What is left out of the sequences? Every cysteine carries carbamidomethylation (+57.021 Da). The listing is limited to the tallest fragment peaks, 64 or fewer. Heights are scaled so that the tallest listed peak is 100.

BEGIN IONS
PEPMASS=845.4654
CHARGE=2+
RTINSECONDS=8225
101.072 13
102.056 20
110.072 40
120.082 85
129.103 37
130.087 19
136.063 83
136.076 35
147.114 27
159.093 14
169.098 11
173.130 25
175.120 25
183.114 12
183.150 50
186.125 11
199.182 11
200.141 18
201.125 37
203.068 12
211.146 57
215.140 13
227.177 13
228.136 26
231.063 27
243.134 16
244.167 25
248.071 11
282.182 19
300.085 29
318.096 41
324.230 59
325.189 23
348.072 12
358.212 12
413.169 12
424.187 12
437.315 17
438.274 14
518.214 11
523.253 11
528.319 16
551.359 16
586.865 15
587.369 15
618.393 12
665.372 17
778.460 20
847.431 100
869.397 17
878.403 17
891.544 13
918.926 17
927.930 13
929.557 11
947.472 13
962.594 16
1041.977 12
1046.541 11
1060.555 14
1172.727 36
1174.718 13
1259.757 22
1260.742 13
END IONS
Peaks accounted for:
* 147.114 = y(1) +K
* 244.167 = y(2) +P
* 358.212 = y(3) +N
* 528.319 = y(5) +GI
* 665.372 = y(6) +H
* 778.460 = y(7) +L
* 891.544 = y(8) +I
* 962.594 = y(9) +A
* 1172.727 = y(11) +PL
* 586.865 = y(11)^2
* 1259.757 = y(12) +S
* 231.063 = b(2) +DD
* 318.096 = b(3) +S
* 518.214 = b(5) +LS
* 129.103 = y(1)-H2O
* 130.087 = y(1)-NH3
* 300.085 = b(3)-H2O
* 413.169 = b(4)-H2O
* 203.068 = a(2)
* 282.182 = internal PLA
* 325.189 = internal INP
* 110.072 = imm. H
* 587.369 = y(11)^2 13C
What it could be:
#1 DDSLSPLAILHGINPK [confident]
Precursor mass error: +3.9 ppm
Intensity explained: 34%
Bond coverage: 12 of 15
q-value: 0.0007
Termini: one end was not made by the enzyme

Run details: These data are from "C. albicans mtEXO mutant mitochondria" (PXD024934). Biological source: Candida albicans. Recorded for this sample: material: isolated mitochondria; extract: FASP trypsin digest. Digestion protease: trypsin. Instrument: LTQ Orbitrap Elite (fragmentation by HCD).